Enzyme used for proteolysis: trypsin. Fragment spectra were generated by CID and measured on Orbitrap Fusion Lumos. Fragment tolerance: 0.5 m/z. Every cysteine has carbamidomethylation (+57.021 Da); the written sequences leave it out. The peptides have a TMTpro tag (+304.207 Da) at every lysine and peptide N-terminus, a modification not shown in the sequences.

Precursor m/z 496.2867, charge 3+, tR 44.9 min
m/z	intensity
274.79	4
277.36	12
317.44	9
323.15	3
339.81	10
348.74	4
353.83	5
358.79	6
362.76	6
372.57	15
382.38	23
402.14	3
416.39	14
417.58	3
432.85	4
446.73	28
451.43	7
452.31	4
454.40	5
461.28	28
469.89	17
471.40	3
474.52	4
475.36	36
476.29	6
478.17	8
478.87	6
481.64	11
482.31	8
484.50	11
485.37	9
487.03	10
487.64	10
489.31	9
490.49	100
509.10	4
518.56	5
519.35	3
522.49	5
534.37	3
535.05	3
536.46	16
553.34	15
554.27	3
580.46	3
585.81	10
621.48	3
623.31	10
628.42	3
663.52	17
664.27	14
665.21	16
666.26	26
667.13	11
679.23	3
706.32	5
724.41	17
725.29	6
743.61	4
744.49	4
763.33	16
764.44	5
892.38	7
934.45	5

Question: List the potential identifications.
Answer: FGNTPLHVAAR (99%)

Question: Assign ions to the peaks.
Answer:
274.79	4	?
277.36	12	y5^2
317.44	9	?
323.15	3	?
339.81	10	?
348.74	4	?
353.83	5	?
358.79	6	?
362.76	6	?
372.57	15	?
382.38	23	y7^2
402.14	3	?
416.39	14	y4
417.58	3	y4 iso1
432.85	4	y8^2
446.73	28	?
451.43	7	?
452.31	4	?
454.40	5	?
461.28	28	?
469.89	17	?
471.40	3	?
474.52	4	?
475.36	36	?
476.29	6	?
478.17	8	?
478.87	6	?
481.64	11	?
482.31	8	?
484.50	11	?
485.37	9	?
487.03	10	?
487.64	10	?
489.31	9	?
490.49	100	prec-18^3
509.10	4	?
518.56	5	?
519.35	3	?
522.49	5	?
534.37	3	?
535.05	3	?
536.46	16	b7^2
553.34	15	y5
554.27	3	y5 iso1
580.46	3	?
585.81	10	b8^2
621.48	3	b9^2
623.31	10	b3
628.42	3	?
663.52	17	?
664.27	14	?
665.21	16	?
666.26	26	y6
667.13	11	y6 iso1
679.23	3	?
706.32	5	?
724.41	17	b4
725.29	6	b4 iso1
743.61	4	?
744.49	4	?
763.33	16	y7
764.44	5	y7 iso1
892.38	7	?
934.45	5	b6

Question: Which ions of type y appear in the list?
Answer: y4, y5, y6, y7 and y8.

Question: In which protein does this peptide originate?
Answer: Serine/threonine-protein phosphatase 6 regulatory ankyrin repeat subunit C (ANKRD52, Q8NB46), residues 338 to 348.